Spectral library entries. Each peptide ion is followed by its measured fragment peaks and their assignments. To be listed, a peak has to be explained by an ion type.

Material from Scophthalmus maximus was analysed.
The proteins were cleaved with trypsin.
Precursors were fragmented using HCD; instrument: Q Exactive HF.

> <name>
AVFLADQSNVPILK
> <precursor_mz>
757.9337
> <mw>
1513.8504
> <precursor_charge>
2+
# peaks
120.081|80(immonium F)  129.102|22(y1-H2O+)  130.086|16(y1-NH3+)  143.118|47(a2+)
147.113|30(y1+)  171.113|65(b2+)  260.198|21(y2+)  318.181|62(b3+)
332.200|9(int(FLA))  377.232|13(y7-NH3++)  431.268|14(b4+)  470.333|100(y4+)
683.453|9(y6+)  770.477|24(y7+)  881.516|10(y8-NH3+)  898.545|16(y8+)
1013.562|54(y9+)  1045.537|12(b10+)  1084.599|90(y10+)  1197.680|24(y11+)
1344.769|14(y12+)
Reliability: secure, 99%